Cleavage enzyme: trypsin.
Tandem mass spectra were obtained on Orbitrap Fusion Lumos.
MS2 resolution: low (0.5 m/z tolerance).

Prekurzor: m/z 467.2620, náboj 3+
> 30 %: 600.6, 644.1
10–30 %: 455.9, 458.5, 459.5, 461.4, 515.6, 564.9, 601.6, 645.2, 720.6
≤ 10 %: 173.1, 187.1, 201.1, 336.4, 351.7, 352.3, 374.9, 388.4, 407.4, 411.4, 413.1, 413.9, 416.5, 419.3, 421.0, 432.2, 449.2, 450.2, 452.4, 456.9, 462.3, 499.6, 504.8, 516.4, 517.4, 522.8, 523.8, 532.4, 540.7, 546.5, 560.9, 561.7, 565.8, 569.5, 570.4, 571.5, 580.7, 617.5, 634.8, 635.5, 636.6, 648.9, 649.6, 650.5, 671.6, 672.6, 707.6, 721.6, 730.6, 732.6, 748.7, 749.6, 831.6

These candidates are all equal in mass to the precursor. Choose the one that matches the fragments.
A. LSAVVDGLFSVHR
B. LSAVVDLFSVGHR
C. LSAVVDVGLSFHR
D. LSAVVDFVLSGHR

D, LSAVVDFVLSGHR.

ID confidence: very high
Peak labels: b2 201.1; parent-H2O+++ 461.4; y9++ 515.6; y10++ 564.9; y11++ 600.6; y12++ 644.1; b8 831.6